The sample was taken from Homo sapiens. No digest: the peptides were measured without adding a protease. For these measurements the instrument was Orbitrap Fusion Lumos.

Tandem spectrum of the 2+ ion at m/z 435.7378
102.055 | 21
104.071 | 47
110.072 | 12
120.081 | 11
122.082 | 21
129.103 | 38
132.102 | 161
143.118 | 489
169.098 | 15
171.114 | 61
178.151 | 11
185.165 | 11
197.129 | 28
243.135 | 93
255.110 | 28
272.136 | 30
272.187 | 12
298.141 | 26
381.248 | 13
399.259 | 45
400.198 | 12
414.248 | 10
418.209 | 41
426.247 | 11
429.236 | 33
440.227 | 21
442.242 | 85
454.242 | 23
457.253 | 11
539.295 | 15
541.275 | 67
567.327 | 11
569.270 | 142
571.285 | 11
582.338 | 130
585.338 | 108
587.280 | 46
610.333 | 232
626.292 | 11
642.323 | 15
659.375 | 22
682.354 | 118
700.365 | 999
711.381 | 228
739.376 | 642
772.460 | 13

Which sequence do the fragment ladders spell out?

In neutral form, the 2+ precursor at m/z 435.7378 has a mass of 869.461 Da.

y series | from C-terminus | start H2O + H+ (19.018):
y1 132.102: +113.084 = L/I
y ion 429.236: +297.134 = a gap that this step does not resolve
y ion 585.338: +156.102 = R
y ion 700.365: +115.027 = D
Last y ion to MH+: 170.10 = a gap, perhaps A + V, or G + L/I

Stepping through the b ions from the N-terminus, beginning from a proton (1.007):
b2 171.114: +170.107 = a gap, perhaps A + V, or G + L/I
b4 442.242: +271.128 = a gap, perhaps D + R
b5 539.295: +97.053 = P
b6 610.333: +71.038 = A
b7 739.376: +129.043 = E
From: last b ion; to: whole peptide (MH+ - H2O); difference: 113.08 = L/I

Sequence with mass gaps: (170.107 Da)DRPAEL. Leu and Ile weigh the same, so both are written L.

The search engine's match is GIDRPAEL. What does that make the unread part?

170.107 = GI (calculated 170.106)
Total: 869.461 Da calculated, 869.461 Da from the precursor.

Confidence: 0.99
Matched peaks: y6 = 700.365, b7 = 739.376, a2 = 143.118, b6 = 610.333, a7 = 711.381, y1 = 132.102, a6 = 582.338, y6-18 = 682.354, y5 = 585.338, y2-18 = 243.135, b4 = 442.242, b2 = 171.114, y4 = 429.236, internal DR = 272.136, internal PAE = 298.141, internal RPAE = 454.242, internal DRPA = 440.227, Imm-E = 102.055, b5 = 539.295, internal PA = 169.098, y5-18 = 567.327, a4 = 414.248